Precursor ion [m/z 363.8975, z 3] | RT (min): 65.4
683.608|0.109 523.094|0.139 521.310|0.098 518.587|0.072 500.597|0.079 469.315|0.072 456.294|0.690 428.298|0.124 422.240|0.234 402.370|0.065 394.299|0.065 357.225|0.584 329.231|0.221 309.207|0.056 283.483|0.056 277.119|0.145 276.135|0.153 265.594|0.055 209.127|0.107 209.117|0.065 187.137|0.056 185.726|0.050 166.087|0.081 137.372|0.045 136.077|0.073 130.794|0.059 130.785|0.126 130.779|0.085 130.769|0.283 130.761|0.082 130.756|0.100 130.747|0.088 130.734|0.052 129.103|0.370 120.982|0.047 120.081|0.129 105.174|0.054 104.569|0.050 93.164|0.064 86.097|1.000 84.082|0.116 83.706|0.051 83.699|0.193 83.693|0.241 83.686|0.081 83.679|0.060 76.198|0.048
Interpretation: RSLVLVKQF 99%
Molecular formula: C51H88N14O12; Calculated monoisotopic mass: 1088.6706 Da; Error: +0.1 ppm; Bond coverage: 5 of 8; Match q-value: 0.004
Identified fragments: 86.097 immonium L/I, 456.294 b4, 357.225 b3, 422.240 y3, 329.231 a3, 276.135 y2-18, 277.119 y2-17, 120.081 immonium F, 428.298 a4, 84.082 immonium K-17, 521.310 y4, 166.087 y1, 469.315 int LVKQ

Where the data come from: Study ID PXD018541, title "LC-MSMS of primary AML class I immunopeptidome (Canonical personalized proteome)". The origin of the sample is Homo sapiens. The peptides under study were measured in the absence of a protease digestion step. Measurements were performed with Q Exactive HF as the instrument.